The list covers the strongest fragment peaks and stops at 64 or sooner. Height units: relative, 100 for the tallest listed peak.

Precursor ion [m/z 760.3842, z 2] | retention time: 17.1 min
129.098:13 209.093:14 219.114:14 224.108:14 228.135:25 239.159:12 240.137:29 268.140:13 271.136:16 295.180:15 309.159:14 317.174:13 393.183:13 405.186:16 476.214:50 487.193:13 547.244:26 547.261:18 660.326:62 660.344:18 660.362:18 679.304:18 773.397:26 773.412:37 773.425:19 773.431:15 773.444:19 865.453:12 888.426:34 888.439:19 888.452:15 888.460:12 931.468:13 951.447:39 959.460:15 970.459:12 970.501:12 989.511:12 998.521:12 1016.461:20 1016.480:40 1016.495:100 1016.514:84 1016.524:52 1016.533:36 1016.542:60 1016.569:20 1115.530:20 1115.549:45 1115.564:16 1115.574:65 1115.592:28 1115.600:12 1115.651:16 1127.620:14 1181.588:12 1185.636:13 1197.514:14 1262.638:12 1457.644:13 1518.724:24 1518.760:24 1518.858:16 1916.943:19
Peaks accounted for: 1016.495 y10, 1115.574 y11, 660.326 y6, 476.214 y4, 773.412 y7, 240.137 b3-H2O, 547.244 y5, 228.135 internal-VGA, 888.439 y8, 405.186 b4, 959.460 y9, 129.098 a2, 1262.638 y12, 998.521 y10-H2O
Top hit: VGTM(ox)VGADILAGRED
Estimated probability: 99%
Mods: oxidation on M4 | Formula: C62H106N18O24S | Error: +12.5 ppm | Explained intensity: 31% | Bond coverage: 9 of 14 | Source protein: Solute carrier family 35 member F2 (SLC35F2, Q8IXU6)

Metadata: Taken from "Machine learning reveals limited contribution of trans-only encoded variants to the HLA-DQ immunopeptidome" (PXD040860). Taxonomy: Homo sapiens. Recorded for this sample: run type: fraction series; strain: IHW09013; material: HLA-homozygous B lymphoblastoid cells; medium: RPMI with 15% fetal bovine serum and sodium pyruvate; extract: HLA-DQ-bound peptides (SPVL3 antibody affinity eluate); fraction: RP-HPLC fraction 21. The analysis was done without digesting the sample with a protease. The spectra were recorded on TripleTOF 5600.